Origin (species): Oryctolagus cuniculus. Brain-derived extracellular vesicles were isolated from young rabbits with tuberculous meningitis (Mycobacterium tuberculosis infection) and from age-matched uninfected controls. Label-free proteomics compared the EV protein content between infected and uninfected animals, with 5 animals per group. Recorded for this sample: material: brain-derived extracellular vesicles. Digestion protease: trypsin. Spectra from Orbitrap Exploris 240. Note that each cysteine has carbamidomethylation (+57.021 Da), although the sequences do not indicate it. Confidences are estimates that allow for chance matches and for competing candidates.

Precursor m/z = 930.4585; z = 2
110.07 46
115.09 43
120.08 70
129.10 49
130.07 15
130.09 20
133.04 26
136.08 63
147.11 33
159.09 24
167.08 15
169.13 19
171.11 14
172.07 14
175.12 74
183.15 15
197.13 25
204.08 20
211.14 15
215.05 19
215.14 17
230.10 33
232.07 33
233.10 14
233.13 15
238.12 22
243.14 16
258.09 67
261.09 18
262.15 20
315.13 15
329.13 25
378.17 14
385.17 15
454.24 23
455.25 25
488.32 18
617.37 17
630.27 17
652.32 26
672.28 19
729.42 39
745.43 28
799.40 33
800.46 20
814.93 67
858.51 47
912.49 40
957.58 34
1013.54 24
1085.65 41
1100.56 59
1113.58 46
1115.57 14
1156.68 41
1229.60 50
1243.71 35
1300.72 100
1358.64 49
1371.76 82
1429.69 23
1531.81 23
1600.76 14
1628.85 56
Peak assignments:
| m/z | ion |
|---|---|
| 133.04 | immonium C(cam) |
| 175.12 | y1 |
| 204.08 | a2 |
| 232.07 | b2 |
| 262.15 | y2 |
| 329.13 | b3 |
| 488.32 | y4 |
| 617.37 | y5 |
| 745.43 | y6 |
| 814.93 | y15++ |
| 858.51 | y7 |
| 957.58 | y8 |
| 1085.65 | y9 |
| 1156.68 | y10 |
| 1243.71 | y11 |
| 1300.72 | y12 |
| 1371.76 | y13 |
| 1531.81 | y14 |
| 1628.85 | y15 |
Possible identities: {"ACPCAGSAQVLQELLSR": "confident"}
PTMs: only the fixed ones; Formula: C76H130N24O26S2; Calculated monoisotopic mass: 1858.9030 Da; Precursor mass error: -0.3 ppm; Cleavages seen: 14 of 16; Observed mass: 1858.902 Da; Order not shown by the fragments: A1-C2
Probably co-isolated: MEGNAEESTLFCFAVR/2 at m/z 930.92, with b2 261.09, y5 652.32, y6 799.40, y9 1100.56, y10 1229.60, y11 1358.64, y12 1429.69, y14 1600.76